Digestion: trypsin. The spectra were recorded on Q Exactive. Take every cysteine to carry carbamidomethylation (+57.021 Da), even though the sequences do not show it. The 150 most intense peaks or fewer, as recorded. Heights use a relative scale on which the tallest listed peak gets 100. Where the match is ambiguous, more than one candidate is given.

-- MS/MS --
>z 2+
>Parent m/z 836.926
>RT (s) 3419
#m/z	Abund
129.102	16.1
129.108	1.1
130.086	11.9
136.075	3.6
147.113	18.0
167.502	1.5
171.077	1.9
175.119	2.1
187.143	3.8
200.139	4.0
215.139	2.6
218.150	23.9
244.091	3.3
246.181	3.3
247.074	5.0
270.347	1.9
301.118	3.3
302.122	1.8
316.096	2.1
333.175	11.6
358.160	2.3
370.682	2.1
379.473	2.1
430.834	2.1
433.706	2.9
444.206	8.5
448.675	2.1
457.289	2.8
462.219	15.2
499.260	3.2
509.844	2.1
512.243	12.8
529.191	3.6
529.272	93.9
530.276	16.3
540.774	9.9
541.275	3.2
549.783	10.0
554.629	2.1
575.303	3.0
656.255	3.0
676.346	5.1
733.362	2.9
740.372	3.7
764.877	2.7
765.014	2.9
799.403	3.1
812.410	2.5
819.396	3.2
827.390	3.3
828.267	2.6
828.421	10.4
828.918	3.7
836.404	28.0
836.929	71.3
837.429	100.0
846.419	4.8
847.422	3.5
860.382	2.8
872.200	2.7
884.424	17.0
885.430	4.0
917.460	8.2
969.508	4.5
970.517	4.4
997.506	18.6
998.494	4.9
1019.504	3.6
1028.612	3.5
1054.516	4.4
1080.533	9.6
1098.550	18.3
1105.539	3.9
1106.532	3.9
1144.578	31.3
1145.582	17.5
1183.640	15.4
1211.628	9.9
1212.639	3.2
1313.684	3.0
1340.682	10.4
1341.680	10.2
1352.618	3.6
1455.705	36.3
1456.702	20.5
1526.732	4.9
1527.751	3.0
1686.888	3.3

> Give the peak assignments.
y1 +K 147.113, y2 +A 218.150, y3 +D 333.175, y4 +E 462.219, y5 +I 575.303, y6 +T 676.346, y11 1144.578, b5 529.272, b7 +PN 740.372, b8 +S 827.390, b9 +G 884.424, b10 +L 997.506, b10(2+) 499.260, b11 +T 1098.550, b11(2+) 549.783, b12 +I 1211.628, b13 +E 1340.682, b14 +D 1455.705, b15 +A 1526.732, y1-H2O 129.102, y1-NH3 130.086, y2-H2O 200.139, y4-H2O 444.206, b5-NH3 512.243, b9-H2O(2+) 433.706, b11-H2O 1080.533, b11-H2O(2+) 540.774, a8 799.403, a10 969.508, a12 1183.640, precursor-NH3(2+) 828.421, precursor(2+) 836.929, internal-LT-CO 187.143, internal-LT 215.139, internal-IED 358.160, b5 13C 530.276, b11-H2O(2+) 13C 541.275, precursor-NH3(2+) 13C 828.918, precursor(2+) 13C 837.429, b9 13C 885.430, a10 13C 970.517, y11 13C 1145.582, b12 13C 1212.639, b13 13C 1341.680, b14 13C 1456.702

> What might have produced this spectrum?
- RLGSDPNSGLTIEDAK (very high)

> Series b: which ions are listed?
b5, b7, b8, b9, b10, b11, b12, b13, b14 and b15.

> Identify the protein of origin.
Sodium/potassium-transporting ATPase subunit alpha (MEDL_63208, A0A8S3V086), residues 64 to 79; the same sequence is also encoded elsewhere (other genes: 1).